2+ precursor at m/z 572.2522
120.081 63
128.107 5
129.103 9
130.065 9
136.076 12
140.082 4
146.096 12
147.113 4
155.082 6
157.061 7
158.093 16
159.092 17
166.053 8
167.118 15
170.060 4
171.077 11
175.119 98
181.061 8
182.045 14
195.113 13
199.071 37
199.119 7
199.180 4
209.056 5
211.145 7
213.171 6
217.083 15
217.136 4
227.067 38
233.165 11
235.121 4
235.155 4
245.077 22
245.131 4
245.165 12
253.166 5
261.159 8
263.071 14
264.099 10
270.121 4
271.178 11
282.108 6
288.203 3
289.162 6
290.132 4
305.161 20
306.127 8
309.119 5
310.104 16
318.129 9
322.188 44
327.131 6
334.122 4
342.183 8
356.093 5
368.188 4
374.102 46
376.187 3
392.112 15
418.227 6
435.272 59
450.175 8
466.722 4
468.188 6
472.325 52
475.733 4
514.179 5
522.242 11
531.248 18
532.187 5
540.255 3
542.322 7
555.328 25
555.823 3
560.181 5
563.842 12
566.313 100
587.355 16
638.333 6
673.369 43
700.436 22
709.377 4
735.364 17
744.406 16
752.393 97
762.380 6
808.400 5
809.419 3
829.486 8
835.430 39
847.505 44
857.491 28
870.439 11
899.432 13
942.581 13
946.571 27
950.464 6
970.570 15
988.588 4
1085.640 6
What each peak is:
ion	m/z
immonium F	120.081
y1-NH3	158.093
immonium W	159.092
y1	175.119
a2	217.083
MI-CO internal	217.136
b2-H2O	227.067
IF-CO internal	233.165
b2	245.077
MI internal	245.131
IF internal	261.159
DM[Oxidation] internal	263.071
WM-CO internal	290.132
y2-NH3	305.161
M[Oxidation]W-CO internal	306.127
WM internal	318.129
y2	322.188
M[Oxidation]W internal	334.122
y5-NH3++	368.188
b3-H2O	374.102
b3	392.112
y3	435.272
p-CH4SO++	540.255
b4-H2O	560.181
y4	566.313
y5-NH3	735.364
y5	752.393
y6-CH4SO	835.430
y6	899.432
Shortlist:
  [Acetyl]-SDM[Oxidation]WMIFR - fairly high, 90%
PTMs: acetylation on the N-terminus and oxidation on M3
Molecular formula: C51H74N12O14S2
Theoretical neutral mass: 1142.4889 Da
Error: +0.8 ppm
Backbone bonds with an ion: 6 of 7
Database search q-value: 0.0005
Measured neutral mass: 1142.490 Da
Order not fixed by the main ion series: S1-D2

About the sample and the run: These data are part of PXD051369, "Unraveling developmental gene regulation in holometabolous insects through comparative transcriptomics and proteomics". Source organism: Bombyx mori. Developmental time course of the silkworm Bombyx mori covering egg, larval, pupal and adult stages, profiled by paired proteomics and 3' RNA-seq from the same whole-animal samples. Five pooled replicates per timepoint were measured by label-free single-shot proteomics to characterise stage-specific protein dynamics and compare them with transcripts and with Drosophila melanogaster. Sample conditions: material: whole animal; time: egg, freshly laid (white); stage: egg. The peptides come from proteins digested with trypsin. Spectra from Orbitrap Exploris 480, fragmentation method HCD.